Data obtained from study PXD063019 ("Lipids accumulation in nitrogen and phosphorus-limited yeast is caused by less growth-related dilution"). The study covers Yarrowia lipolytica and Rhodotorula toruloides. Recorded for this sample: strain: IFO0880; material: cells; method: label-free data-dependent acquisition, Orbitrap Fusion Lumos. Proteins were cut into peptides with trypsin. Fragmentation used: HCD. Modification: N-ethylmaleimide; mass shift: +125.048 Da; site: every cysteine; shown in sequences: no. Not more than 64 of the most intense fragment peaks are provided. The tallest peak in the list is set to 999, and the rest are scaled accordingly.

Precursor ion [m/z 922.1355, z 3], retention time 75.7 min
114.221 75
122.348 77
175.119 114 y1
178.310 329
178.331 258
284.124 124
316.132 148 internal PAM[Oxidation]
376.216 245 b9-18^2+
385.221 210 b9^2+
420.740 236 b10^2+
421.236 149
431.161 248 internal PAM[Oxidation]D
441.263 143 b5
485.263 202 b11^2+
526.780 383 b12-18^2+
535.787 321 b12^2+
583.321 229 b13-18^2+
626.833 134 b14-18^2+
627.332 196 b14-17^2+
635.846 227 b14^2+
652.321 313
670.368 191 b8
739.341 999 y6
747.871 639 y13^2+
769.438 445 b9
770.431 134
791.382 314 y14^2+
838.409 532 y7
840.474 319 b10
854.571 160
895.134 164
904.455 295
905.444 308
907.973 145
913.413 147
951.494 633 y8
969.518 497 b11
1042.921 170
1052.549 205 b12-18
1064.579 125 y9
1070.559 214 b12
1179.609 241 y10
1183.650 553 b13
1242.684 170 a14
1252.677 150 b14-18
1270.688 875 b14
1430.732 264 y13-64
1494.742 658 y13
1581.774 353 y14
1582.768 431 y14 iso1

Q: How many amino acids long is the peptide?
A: 27 amino acid residues.

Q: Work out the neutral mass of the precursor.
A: 2763.385 Da, the result of (m/z minus 1.00728) times 3.

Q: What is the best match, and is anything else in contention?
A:
* RAAAAAGTVAETLSPAM[Oxidation]DILVSSNFER [99%]

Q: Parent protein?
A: threonine synthase (FGENESH: predicted gene_11.46, A0A0K3CJ45, Rhodotorula toruloides), residues 383 to 409 (shared; other genes: 3).

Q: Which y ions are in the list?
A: y1, y6, y7, y8, y9, y10, y13 and y14.

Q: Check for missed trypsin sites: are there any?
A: 1 found, after R1.

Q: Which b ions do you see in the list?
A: b5, b8, b9, b10, b11, b12, b13 and b14.